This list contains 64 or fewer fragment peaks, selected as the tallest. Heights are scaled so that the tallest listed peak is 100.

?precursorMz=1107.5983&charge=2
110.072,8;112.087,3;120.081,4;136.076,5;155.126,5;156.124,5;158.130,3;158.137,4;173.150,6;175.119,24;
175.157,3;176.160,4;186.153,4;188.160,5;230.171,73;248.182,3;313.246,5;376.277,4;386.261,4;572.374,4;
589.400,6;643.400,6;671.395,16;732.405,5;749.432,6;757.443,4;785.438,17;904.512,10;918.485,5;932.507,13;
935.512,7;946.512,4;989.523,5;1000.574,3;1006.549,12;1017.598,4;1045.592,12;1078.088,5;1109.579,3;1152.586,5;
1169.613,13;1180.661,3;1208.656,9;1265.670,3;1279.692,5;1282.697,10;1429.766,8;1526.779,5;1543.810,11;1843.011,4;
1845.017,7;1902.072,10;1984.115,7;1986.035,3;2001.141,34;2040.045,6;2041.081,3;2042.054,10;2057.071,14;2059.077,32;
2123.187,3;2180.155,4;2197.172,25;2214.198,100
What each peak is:
mz,ion
112.087,Imm-R-NH3
120.081,Imm-F
136.076,Imm-Y
175.119,y1
230.171,intact tag
572.374,y3-NH3
589.400,y3
643.400,a4
671.395,b4
732.405,y4-NH3
749.432,y4
757.443,a5
785.438,b5
904.512,a6
918.485,y5-NH3
932.507,b6
935.512,y5
989.523,y6-NH3
1000.574,y12++
1006.549,y6
1017.598,a7
1045.592,b7
1152.586,y7-NH3
1169.613,y7
1180.661,a8
1208.656,b8
1265.670,y8-NH3
1279.692,b9
1282.697,y8
1429.766,y9
1526.779,y10-NH3
1543.810,y10
2214.198,prec
Best hit: (+42.01)-GDVK(+229.16)NFLYAWC(+57.02)GK(+229.16)R - 99%
Elemental formula: C96[13C]8H158N24[15N]2O25S
Theoretical neutral mass: 2213.1821 Da
Precursor mass error: -0.0 ppm
Cleavages seen: 10 of 13
Protein match: ATP-dependent RNA helicase A (DHX9, Q08211)
Protein's organism: Homo sapiens
Neutral mass: 2213.182 Da
Residues the ladder does not order: G1-D2, V3-K4, G12-K13

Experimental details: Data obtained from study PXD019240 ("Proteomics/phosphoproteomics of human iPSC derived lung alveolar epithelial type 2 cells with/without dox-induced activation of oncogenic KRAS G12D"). In terms of species, the sample is from Homo sapiens. Experimental condition: strain: iPSC line with NKX2-1 GFP and SFTPC tdTomato reporters; material: iPSC-derived alveolar epithelial type 2 cells; genotype: doxycycline-inducible KRAS G12D in AAVS1; extract: whole proteome; tmt mix: doxycycline vs vehicle. Proteins were subjected to digestion with trypsin. The mass spectrometer was Q Exactive HF-X. Note that fragments of known charge are reported as if singly charged.